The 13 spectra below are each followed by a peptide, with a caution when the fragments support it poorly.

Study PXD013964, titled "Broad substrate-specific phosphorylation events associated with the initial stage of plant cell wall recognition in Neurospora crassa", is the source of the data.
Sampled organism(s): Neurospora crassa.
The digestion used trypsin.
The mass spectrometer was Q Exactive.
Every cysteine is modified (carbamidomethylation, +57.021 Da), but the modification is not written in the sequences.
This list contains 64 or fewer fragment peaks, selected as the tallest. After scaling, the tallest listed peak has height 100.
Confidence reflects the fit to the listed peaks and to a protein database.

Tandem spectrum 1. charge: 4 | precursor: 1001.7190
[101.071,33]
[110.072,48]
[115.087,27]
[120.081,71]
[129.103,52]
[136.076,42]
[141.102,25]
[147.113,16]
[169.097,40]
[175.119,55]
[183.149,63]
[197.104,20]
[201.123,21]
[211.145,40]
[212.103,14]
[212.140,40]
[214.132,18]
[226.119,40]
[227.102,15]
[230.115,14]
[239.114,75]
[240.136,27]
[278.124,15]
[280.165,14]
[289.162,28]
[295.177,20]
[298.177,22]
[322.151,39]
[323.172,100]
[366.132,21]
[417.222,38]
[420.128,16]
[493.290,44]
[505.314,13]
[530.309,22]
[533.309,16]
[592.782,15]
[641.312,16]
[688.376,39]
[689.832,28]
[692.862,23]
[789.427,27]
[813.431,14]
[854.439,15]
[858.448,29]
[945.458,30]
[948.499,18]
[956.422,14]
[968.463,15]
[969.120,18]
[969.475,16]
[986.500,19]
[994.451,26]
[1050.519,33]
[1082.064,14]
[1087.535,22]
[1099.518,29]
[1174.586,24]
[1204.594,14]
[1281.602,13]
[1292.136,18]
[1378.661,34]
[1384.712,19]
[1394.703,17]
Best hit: GRPIS(ph)PASTNPFDMLDHAPLPPQPLSTQS(ph)TGTLQNR at M+2
How sure: 0.75
Explained peaks:
101.071,Q immonium
110.072,H immonium
120.081,F immonium
175.119,y1
197.104,b2-NH3
214.132,b2
280.165,internal PLS-H2O
289.162,y2
298.177,internal PLS
323.172,internal PPQ
417.222,y3
493.290,b5-H3PO4
530.309,y4
533.309,internal PLPPQ
688.376,y6
692.862,y13-H3PO4^2
789.427,y7
858.448,y8-H3PO4
945.458,b18-H3PO4^2
956.422,y8
986.500,y9-H3PO4
994.451,b18^2
1050.519,b20-H3PO4^2
1087.535,y10-H3PO4
1099.518,b20^2
1174.586,y11-H3PO4
1384.712,y13-H3PO4

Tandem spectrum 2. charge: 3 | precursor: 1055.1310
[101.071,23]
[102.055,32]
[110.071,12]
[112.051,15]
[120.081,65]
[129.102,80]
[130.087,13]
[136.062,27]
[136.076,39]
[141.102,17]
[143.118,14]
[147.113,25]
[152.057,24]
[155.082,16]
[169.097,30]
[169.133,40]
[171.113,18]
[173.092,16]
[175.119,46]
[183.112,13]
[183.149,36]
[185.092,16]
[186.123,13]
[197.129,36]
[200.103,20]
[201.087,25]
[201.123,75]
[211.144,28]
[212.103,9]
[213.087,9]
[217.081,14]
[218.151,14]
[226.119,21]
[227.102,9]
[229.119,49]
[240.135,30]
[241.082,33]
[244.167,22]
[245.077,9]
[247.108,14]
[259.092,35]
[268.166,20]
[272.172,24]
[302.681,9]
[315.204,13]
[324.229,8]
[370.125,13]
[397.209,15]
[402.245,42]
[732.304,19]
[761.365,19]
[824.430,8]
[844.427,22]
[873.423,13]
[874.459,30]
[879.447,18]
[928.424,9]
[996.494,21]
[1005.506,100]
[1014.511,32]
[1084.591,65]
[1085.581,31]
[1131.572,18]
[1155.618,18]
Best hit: GKSM(ox)DGS(ph)APVAEEEEEYTAPILAEDEVAK at M+2
How sure: 0.60
Alternative assignments: GKS(ph)M(ox)DGSAPVAEEEEEYTAPILAEDEVAK at M+2, 0.25
The site of the modification is ambiguous.
Protein: Altered inheritance of mitochondria protein 21 (NCU04757, Q7S696)
Position in protein: 376-404
Organism: Neurospora crassa
Explained peaks for the leading candidate:
102.055,E immonium
129.102,y1-H2O
130.087,y1-NH3
136.076,Y immonium
147.113,y1
169.097,b2-NH3
186.123,b2
201.123,y2-NH3
218.151,y2
268.166,internal APV
324.229,internal PIL
397.209,internal PVAE
732.304,b8-H3PO4
761.365,y7
874.459,y8
928.424,b10-H3PO4
1084.591,y10
1155.618,y11

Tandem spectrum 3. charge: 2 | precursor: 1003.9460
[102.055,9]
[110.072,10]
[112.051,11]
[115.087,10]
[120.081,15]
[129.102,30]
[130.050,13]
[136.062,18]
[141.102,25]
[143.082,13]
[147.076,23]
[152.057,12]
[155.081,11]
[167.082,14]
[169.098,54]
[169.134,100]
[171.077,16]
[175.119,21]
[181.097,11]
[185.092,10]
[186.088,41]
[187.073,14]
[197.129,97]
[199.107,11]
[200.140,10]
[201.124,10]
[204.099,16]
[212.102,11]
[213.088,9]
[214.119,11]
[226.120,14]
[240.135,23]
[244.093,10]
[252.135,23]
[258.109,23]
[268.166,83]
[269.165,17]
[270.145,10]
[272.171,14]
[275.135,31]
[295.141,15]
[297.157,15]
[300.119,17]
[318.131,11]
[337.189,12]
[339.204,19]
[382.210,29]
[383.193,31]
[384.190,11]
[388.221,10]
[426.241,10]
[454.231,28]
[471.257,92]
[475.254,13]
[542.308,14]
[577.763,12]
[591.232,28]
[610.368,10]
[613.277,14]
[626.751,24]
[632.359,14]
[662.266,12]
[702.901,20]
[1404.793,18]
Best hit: KAS(ph)PDVEMADGAAAAAPVANA
How sure: 0.90
Monoisotopic mass: 2005.8816 Da
Protein: FRQ-interacting RNA helicase (frh, Q1K502)
Position in protein: 19-39
Organism: Neurospora crassa
Termini: one end was not made by the enzyme
Stretches of unproven order: K1-A2, S3-G11, P17-V18, N20-A21
Explained peaks:
102.055,E immonium
186.088,y2-H2O
187.073,y2-NH3
200.140,b2
204.099,y2
214.119,internal AAA
240.135,internal AAP
244.093,internal ADG
258.109,y3-NH3
268.166,internal APV
275.135,y3
339.204,internal AAPV
382.210,internal PVAN
454.231,y5-NH3
471.257,y5
577.763,b12-H3PO4^2
591.232,b11^2
613.277,b13-H3PO4^2
626.751,b12^2
662.266,b13^2

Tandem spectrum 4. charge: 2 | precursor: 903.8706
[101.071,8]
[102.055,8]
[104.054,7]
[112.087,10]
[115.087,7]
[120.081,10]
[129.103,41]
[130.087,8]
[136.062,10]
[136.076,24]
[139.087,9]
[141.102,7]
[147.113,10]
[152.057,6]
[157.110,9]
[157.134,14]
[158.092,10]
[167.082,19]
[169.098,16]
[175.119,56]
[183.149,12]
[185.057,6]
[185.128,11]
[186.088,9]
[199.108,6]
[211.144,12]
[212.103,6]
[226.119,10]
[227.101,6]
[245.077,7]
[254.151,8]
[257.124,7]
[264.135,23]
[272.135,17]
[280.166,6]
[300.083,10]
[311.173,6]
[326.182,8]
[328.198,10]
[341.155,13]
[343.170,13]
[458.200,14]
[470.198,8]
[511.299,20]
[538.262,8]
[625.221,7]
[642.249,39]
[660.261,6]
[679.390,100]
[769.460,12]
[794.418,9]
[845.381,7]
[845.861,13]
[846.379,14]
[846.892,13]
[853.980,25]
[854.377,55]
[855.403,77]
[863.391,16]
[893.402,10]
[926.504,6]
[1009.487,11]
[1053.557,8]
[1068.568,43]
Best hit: RDS(ph)EMLTPEEYAER at M+1
How sure: 0.50
Alternative assignments: RDSEMLT(ph)PEEYAER at M+1, 0.30
The site of the modification is ambiguous.
Explained peaks for the leading candidate:
102.055,E immonium
104.054,M immonium
112.087,R-NH3 immonium
136.076,Y immonium
157.110,y1-H2O
158.092,y1-NH3
175.119,y1
272.135,b2
341.155,b3-H3PO4
470.198,b4-H3PO4
538.262,y4
854.377,precursor-H3PO4^2
893.402,y7

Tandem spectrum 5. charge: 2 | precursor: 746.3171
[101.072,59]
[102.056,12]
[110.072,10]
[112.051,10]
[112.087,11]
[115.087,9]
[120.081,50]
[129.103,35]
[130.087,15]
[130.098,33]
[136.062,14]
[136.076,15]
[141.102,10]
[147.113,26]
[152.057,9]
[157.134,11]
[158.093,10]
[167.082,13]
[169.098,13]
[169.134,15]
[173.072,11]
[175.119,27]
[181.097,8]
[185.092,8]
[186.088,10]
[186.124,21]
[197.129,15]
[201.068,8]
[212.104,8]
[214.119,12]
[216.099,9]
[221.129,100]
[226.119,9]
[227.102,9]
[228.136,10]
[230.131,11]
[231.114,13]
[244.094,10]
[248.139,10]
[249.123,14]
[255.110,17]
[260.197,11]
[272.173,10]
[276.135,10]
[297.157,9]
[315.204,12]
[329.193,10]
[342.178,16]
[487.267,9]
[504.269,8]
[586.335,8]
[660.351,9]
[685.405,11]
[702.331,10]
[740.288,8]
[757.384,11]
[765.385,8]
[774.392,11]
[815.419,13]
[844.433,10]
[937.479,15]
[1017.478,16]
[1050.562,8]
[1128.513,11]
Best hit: TFQSDLS(ph)EDEIK
How sure: 0.85
Monoisotopic mass: 1490.6178 Da
Protein: Chromodomain-helicase-DNA-binding protein 4 (crf7-1, Q7S7G9)
Position in protein: 27-38
Organism: Neurospora crassa
Termini: one end was not made by the enzyme
Stretches of unproven order: T1-F2, Q3-E8, D9-E10
Explained peaks:
101.072,Q immonium
102.056,E immonium
120.081,F immonium
129.103,y1-H2O
130.087,y1-NH3
147.113,y1
221.129,a2
231.114,b2-H2O
249.123,b2
260.197,y2
504.269,y4
702.331,y6-H3PO4
815.419,y7-H3PO4
1017.478,y9-H3PO4

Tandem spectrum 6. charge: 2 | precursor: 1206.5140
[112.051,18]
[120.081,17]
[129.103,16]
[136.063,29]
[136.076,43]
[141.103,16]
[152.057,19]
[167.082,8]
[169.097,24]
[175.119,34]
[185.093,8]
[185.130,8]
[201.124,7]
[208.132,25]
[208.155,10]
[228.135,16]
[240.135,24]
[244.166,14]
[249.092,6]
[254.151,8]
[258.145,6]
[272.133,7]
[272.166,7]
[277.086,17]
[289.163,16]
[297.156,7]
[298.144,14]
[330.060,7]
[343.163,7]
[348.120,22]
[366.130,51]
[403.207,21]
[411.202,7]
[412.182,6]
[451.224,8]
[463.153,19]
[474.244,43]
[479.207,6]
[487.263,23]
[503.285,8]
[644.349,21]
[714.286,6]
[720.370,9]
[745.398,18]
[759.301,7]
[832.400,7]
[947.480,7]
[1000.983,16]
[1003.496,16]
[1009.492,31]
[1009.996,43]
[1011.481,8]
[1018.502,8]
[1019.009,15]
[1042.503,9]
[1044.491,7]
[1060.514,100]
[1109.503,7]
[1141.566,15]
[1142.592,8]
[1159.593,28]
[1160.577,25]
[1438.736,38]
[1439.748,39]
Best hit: YSDLNS(ph)NPS(ph)LVGGSNTGLANNR at M+2
How sure: 0.95
Monoisotopic mass: 2408.9999 Da
Protein: CSI2 protein (NCU04160, Q1K7K2)
Position in protein: 177-198
Organism: Neurospora crassa
Stretches of unproven order: Y1-D3, L4-L10, G13-N15, G17-L18
Explained peaks:
136.076,Y immonium
175.119,y1
185.130,internal LA
228.135,internal LN
272.133,y2-NH3
289.163,y2
343.163,internal DLN
348.120,b3-H2O
366.130,b3
403.207,y3
474.244,y4
644.349,y6
745.398,y7
1003.496,y10
1042.503,y11-H2O
1060.514,y11
1141.566,y12-H2O
1159.593,y12
1438.736,y15-H3PO4
1439.748,y15-H3PO4 M+1

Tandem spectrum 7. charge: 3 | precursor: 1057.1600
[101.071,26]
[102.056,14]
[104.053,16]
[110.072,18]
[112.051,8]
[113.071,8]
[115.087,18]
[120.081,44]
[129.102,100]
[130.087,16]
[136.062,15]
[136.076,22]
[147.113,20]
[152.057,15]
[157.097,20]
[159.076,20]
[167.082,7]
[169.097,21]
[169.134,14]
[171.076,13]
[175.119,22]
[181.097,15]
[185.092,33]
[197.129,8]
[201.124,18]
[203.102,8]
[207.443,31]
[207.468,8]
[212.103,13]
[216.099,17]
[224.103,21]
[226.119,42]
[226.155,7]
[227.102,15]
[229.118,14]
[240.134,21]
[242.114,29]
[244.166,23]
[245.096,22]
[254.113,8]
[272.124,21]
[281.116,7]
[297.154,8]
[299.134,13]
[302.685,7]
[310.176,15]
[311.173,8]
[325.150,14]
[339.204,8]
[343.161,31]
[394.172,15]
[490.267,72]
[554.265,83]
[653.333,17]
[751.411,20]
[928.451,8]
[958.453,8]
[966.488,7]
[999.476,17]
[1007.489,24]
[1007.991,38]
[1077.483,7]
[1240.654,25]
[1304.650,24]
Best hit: ASTTSQLS(ph)VDLEDEHGIPQIGQQVPM(ox)YK at M+2
How sure: 0.40
Alternative assignments: ASTTS(ph)QLSVDLEDEHGIPQIGQQVPM(ox)YK at M+2, 0.20; AST(ph)TSQLSVDLEDEHGIPQIGQQVPM(ox)YK at M+2, 0.15; ASTT(ph)SQLSVDLEDEHGIPQIGQQVPM(ox)YK at M+2, 0.10
The site of the modification is ambiguous.
Protein: Altered inheritance of mitochondria protein 21 (NCU04757, Q7S696)
Position in protein: 174-201
Organism: Neurospora crassa
Explained peaks for the leading candidate:
101.071,Q immonium
102.056,E immonium
104.053,M immonium
110.072,H immonium
129.102,y1-H2O
130.087,y1-NH3
136.076,Y immonium
147.113,y1
159.076,b2
242.114,b3-H2O
310.176,y2
339.204,internal IPQ
343.161,b4-H2O
490.267,y4-CH4SO
554.265,y4
653.333,y5
928.451,y16^2
1304.650,y11

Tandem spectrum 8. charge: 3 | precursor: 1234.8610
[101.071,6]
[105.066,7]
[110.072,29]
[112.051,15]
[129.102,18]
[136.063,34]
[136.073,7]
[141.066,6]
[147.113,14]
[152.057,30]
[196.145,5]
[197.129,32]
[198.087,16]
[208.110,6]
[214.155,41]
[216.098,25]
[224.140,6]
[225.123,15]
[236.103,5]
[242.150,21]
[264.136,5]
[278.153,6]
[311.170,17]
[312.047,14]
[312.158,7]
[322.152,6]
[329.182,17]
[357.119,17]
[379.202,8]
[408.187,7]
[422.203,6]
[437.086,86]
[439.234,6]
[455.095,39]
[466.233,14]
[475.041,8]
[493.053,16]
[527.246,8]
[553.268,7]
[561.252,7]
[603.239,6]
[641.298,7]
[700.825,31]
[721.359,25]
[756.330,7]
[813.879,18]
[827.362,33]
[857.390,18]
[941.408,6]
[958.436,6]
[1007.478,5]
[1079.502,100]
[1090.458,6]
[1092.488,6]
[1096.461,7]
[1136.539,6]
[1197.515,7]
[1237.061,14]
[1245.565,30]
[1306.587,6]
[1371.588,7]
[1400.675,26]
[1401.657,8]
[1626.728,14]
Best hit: QLSQSDNAGGSS(ph)PPGSSYSTSPEPSHPSSSPASSTMK at M+1
How sure: 0.70
Alternative assignments: QLSQSDNAGGS(ph)SPPGSSYSTSPEPSHPSSSPASSTMK at M+1, 0.10
The site of the modification is ambiguous.
Explained peaks for the leading candidate:
101.071,a1
110.072,H immonium
129.102,y1-H2O
136.073,Y immonium
147.113,y1
198.087,internal SQ-H2O
214.155,a2
216.098,internal SQ
224.140,b2-H2O
225.123,b2-NH3
242.150,b2
278.153,y2
311.170,b3-H2O
312.158,b3-NH3
322.152,internal PSH
329.182,b3
379.202,y3
439.234,b4-H2O
466.233,y4
527.246,b5-NH3
553.268,y5
641.298,b6-H2O
700.825,y14^2
721.359,y7
756.330,b7-NH3
813.879,y16^2
827.362,b8-NH3
857.390,y17^2
941.408,b10-NH3
958.436,b10
1079.502,y11
1237.061,y25-NH3^2
1245.565,y25^2
1400.675,y14
1626.728,y16

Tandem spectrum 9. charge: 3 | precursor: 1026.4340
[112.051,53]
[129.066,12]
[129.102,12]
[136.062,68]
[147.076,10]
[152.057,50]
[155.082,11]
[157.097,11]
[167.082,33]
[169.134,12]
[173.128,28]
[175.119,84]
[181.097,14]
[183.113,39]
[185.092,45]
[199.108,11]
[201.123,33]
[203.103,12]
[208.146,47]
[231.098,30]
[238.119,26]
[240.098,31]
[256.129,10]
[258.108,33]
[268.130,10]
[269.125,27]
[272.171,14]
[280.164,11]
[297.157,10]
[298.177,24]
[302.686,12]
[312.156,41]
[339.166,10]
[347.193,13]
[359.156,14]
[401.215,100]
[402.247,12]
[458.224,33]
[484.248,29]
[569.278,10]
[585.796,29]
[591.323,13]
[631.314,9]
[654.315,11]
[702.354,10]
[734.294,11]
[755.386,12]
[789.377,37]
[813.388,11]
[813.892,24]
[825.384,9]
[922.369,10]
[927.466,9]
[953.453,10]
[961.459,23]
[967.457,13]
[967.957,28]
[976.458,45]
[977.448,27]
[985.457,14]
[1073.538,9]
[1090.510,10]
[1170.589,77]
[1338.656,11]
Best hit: MPS(ph)ATTASTNGANGASAS(ph)PAPGNLSANDNIR at M+2
How sure: 0.15
Alternative assignments: MPSAT(ph)TASTNGANGASAS(ph)PAPGNLSANDNIR at M+2, 0.15; MPSATT(ph)ASTNGANGASAS(ph)PAPGNLSANDNIR at M+2, 0.10; MPSATTAS(ph)TNGANGASAS(ph)PAPGNLSANDNIR at M+2, 0.10
The site of the modification is ambiguous.
Explained peaks for the leading candidate:
175.119,y1
402.247,y3
585.796,y11^2
631.314,y5
702.354,y6
789.377,y7
1073.538,y10
1170.589,y11

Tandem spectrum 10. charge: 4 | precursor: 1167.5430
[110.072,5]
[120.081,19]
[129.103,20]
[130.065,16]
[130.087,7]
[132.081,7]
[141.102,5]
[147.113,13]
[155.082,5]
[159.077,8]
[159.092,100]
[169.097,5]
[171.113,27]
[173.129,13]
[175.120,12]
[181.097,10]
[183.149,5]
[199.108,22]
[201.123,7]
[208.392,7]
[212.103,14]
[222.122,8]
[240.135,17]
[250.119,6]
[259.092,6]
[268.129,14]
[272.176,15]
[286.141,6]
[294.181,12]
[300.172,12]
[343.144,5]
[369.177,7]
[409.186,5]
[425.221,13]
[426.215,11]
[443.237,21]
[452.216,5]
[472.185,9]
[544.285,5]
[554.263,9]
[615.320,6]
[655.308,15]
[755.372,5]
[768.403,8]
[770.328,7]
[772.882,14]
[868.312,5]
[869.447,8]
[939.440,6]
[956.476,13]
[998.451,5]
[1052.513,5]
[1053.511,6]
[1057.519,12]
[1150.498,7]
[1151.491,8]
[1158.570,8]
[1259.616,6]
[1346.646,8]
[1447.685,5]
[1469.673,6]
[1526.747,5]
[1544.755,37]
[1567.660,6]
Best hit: VAAT(ph)FSEGVLSWQMGEMLETRFPREMDCIYAGLQTTHAPR at M+1
How sure: 0.25
Alternative assignments: KHDWFEGTKMDASAFAVALY(ph)AGLWAFDGWDNTNYVVGEFR at M+2, 0.05
Explained peaks for the leading candidate:
110.072,H immonium
120.081,F immonium
159.092,W immonium
171.113,b2
175.120,y1
268.129,internal EGV-H2O
272.176,y2
286.141,internal EGV
443.237,y12^3
1151.491,b29^3

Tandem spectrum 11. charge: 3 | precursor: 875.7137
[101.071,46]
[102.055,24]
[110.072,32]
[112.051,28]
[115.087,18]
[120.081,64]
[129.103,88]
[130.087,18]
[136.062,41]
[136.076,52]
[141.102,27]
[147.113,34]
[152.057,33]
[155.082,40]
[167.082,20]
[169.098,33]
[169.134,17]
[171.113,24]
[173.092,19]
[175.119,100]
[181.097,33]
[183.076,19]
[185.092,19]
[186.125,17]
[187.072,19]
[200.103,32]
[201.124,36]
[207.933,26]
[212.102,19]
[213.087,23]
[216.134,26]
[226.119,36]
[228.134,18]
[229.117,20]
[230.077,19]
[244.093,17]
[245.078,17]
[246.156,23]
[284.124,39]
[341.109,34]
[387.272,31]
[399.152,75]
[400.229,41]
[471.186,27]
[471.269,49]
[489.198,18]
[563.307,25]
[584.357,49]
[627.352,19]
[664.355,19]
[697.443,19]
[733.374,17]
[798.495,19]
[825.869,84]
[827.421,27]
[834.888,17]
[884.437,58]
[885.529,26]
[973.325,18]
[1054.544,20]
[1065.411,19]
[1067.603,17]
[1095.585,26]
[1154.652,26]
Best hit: HNNSDMY(ph)EPGEDPTASTIIAPQR at M+2
How sure: 0.75
Alternative assignments: HNNS(ph)DMYEPGEDPTASTIIAPQR at M+2, 0.10
The site of the modification is ambiguous.
Protein: Double-strand-break repair protein rad21 (NCU03291, Q7SDW4)
Position in protein: 322-344
Organism: Neurospora crassa
Explained peaks for the leading candidate:
101.071,Q immonium
102.055,E immonium
110.072,H immonium
136.076,Y immonium
175.119,y1
284.124,internal EPG
399.152,internal PGED
400.229,y3
471.269,y4
584.357,y5
697.443,y6
798.495,y7
885.529,y8
1154.652,y11

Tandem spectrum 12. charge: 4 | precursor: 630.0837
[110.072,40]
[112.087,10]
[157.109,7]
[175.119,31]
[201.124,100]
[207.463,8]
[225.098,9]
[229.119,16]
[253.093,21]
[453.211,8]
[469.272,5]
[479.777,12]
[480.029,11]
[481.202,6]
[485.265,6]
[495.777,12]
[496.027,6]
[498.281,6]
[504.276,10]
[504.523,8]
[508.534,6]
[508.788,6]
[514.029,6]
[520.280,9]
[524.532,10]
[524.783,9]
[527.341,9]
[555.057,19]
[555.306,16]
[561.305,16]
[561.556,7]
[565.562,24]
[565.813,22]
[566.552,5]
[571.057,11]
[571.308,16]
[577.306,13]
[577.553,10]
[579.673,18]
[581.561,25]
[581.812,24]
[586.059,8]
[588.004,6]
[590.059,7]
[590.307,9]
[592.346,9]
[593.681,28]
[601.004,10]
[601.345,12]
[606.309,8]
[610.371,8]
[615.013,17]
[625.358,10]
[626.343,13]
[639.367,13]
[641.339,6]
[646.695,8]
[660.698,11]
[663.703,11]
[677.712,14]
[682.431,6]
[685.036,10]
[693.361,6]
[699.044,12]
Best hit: not identified

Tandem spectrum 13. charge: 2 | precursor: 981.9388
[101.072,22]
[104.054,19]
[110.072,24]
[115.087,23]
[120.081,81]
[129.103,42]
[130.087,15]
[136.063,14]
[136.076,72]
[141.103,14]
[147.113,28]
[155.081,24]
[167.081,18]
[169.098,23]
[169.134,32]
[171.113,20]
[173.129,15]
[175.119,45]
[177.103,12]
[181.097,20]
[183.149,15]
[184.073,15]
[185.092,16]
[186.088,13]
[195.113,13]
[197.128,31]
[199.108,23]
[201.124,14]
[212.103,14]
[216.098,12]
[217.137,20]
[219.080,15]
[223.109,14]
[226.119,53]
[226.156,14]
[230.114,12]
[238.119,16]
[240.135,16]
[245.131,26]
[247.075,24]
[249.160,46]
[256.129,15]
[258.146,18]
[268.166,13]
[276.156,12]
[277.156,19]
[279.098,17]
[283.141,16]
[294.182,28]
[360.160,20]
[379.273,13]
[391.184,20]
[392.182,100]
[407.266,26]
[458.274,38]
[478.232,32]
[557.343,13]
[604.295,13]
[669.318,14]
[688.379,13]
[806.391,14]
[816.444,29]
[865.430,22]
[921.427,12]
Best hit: LYDMLDYQDTTNVDEK
How sure: 0.99
Monoisotopic mass: 1961.8564 Da
Protein: Mitochondrial peroxiredoxin PRX1 (rhd, Q7S4F4)
Position in protein: 114-129
Organism: Neurospora crassa
Termini: one end was not made by the enzyme
Stretches of unproven order: L1-Y2, M4-D9, N12-V13
Explained peaks:
101.072,Q immonium
104.054,M immonium
129.103,y1-H2O
130.087,y1-NH3
136.076,Y immonium
147.113,y1
249.160,a2
258.146,y2-H2O
276.156,y2
277.156,b2
360.160,internal DML
391.184,y3
392.182,b3
604.295,y5
806.391,y7